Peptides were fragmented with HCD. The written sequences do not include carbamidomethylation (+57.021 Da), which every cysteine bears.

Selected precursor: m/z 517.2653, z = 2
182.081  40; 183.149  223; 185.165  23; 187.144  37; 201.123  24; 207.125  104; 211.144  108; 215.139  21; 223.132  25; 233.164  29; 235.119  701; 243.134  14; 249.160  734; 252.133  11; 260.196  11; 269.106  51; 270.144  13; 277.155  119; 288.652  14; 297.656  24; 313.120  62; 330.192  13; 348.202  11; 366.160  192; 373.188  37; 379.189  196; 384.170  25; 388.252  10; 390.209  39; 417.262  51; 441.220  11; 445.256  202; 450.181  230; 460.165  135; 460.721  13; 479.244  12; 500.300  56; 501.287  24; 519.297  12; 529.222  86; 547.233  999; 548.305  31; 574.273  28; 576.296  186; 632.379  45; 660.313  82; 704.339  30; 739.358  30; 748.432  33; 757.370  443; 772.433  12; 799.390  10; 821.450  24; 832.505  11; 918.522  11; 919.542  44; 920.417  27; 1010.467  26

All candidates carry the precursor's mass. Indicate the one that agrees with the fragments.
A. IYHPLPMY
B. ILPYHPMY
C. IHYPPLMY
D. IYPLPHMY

Answer: D, IYPLPHMY. b and y ions that find a matching peak: 7 for A, 5 for B, 4 for C and 9 for D.

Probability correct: 99%
Fragment assignments: 182.08 = y1; 183.15 = internal PL-CO; 207.13 = internal PH-CO; 211.14 = internal PL; 235.12 = internal PH; 249.16 = a2; 269.11 = internal HM; 277.16 = b2; 313.12 = y2; 348.20 = internal LPH; 366.16 = internal PHM; 379.19 = y6²⁺; 445.26 = internal PLPH; 450.18 = y3; 460.72 = y7²⁺; 479.24 = internal LPHM; 529.22 = y4-H2O; 547.23 = y4; 576.30 = internal PLPHM; 660.31 = y5; 757.37 = y6